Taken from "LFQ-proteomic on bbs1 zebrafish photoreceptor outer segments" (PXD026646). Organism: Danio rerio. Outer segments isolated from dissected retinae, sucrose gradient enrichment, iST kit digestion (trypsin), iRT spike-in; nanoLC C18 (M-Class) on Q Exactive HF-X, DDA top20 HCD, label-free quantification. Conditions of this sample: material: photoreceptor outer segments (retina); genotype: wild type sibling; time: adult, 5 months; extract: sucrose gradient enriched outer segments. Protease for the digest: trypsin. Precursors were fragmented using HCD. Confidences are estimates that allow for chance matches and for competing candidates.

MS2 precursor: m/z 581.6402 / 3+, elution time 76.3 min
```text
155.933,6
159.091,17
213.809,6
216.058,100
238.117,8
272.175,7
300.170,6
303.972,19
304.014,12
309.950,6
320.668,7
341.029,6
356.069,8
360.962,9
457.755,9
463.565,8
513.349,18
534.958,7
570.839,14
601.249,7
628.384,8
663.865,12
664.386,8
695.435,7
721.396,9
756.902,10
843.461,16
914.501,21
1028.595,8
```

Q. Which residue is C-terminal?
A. K (lysine).

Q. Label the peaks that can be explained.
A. imm W 159.09; y8++ 457.76; y4 513.35; y10++ 570.84; y5 628.38; y12++ 721.40; y13++ 756.90; y7 843.46; y8 914.50

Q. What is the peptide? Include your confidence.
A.
1) ETADWLLANTDIRPK, probability 0.99

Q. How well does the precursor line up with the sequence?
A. -0.6 ppm, based on a calculated m/z of 581.6406.

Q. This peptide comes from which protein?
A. Purine nucleoside phosphorylase (pnp6, Q1LWJ1), residues 16 to 30.

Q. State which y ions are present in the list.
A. y4, y5, y7, y8, y10, y12 and y13.

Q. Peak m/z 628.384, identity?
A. Identity of m/z 628.384: y5 - the last 5 residues (DIRPK), charge 1+.